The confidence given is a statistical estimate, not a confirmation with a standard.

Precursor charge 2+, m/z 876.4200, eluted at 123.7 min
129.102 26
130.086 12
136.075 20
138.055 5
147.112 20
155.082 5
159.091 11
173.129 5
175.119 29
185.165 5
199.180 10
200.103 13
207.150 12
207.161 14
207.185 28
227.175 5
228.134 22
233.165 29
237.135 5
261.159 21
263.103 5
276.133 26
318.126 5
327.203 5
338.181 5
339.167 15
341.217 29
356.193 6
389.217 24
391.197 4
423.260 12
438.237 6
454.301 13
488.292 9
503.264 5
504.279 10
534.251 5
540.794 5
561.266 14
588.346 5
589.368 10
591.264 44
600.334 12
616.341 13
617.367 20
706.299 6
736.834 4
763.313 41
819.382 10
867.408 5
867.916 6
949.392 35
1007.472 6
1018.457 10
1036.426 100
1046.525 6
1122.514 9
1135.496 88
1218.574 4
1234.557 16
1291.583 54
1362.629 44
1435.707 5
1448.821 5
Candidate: IFQAGVVSWGDGC[Carbamidomethyl]AQR picked at isotope +1
Chance of being right: 0.90
Modified residues: carbamidomethylation on C13
Calculated monoisotopic mass: 1749.8257 Da
Share of listed intensity explained: 63%
Bonds covered: 13 of 15
Protein match: Suppressor of tumorigenicity 14 protein (ST14, Q9Y5Y6)
Protein positions: 818-833
Order taken from the database: C13-Q15
Fragment annotation: y1+ +R (175.119), y4+ +C[Carbamidomethyl]AQ (534.251), y5+ +G (591.264), y6+ +D (706.299), y7+ +G (763.313), y8+ +W (949.392), y9+ +S (1036.426), y10+ +V (1135.496), y11+ +V (1234.557), y12+ +G (1291.583), y13+ +A (1362.629), y15++ +FQ (819.382), b2+ +IF (261.159), b3+ +Q (389.217), b6+ +AGV (616.341), y14-H2O++ (736.834), a2+ (233.165), a6+ (588.346), prec-NH3++ (867.408), internal QA (200.103), internal AGV (228.134), internal FQ (276.133), internal AGVV (327.203), internal QAGV (356.193), W immonium (159.091), prec-NH3++ isotope (867.916)

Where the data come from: The sample under study is from Homo sapiens. The sample: strain: OVISE; material: cultured cells; genotype: ARID1A mutant with tet-inducible wild-type ARID1A; treatment: vehicle (DMSO); time: 96 h; medium: RPMI 1640 with 10% fetal calf serum. The protein sample was treated with trypsin for digestion. Dissociation method: HCD.